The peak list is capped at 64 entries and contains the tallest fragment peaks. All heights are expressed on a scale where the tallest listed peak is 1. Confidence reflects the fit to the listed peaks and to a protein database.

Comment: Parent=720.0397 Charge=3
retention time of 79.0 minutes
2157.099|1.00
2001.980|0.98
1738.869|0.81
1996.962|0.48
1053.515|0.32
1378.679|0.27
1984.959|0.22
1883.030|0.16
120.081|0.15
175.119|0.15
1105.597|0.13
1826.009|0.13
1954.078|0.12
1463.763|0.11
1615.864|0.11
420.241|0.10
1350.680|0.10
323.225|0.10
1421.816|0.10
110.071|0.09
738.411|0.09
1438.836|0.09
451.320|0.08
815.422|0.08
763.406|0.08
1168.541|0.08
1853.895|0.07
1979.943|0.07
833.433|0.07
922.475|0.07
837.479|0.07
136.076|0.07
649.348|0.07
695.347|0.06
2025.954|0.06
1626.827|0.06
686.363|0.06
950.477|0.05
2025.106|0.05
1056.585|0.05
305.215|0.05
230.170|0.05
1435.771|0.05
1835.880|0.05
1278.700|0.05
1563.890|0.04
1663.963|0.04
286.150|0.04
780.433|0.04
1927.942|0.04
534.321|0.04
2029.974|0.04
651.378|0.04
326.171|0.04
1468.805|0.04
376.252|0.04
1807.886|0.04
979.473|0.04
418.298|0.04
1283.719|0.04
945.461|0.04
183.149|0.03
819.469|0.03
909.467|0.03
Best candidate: [+304.2071]-N[+0.9840]GFRPLDMNLYTQQR, probability 99%
Molecular formula: C88[13C]7H149N25[15N]2O28S | Theoretical neutral mass: 2157.0962 Da | Precursor error: +0.5 ppm | Bonds covered: 9 of 14 | Species: Rattus norvegicus | Measured neutral mass: 2157.097 Da | Order taken from the database: G2-R4, P5-L6, T12-Q14
Identified fragments: [(175.119, "y1"), (695.347, "y5"), (922.475, "y7"), (1053.515, "y8"), (1168.541, "y9"), (1378.679, "y11"), (1738.869, "y14"), (420.241, "b1"), (780.433, "b4"), (1105.597, "b7"), (1350.680, "b9"), (1463.763, "b10"), (1626.827, "b11"), (286.150, "y2-NH3"), (763.406, "b4-NH3"), (1435.771, "a10"), (326.171, "int(PLD)"), (120.081, "Imm-F"), (136.076, "Imm-Y"), (305.215, "tag ion")]

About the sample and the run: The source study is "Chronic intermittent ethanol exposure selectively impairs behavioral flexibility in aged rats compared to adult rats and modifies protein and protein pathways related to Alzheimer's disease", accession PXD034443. Organism(s): Rattus norvegicus. Sample details: material: hippocampus; time: young adult (8 weeks old at start); tmt mix: ethanol gavage and water gavage rats; fraction: 6. Protease for the digest: trypsin. Mass spectrometer used: Q Exactive HF.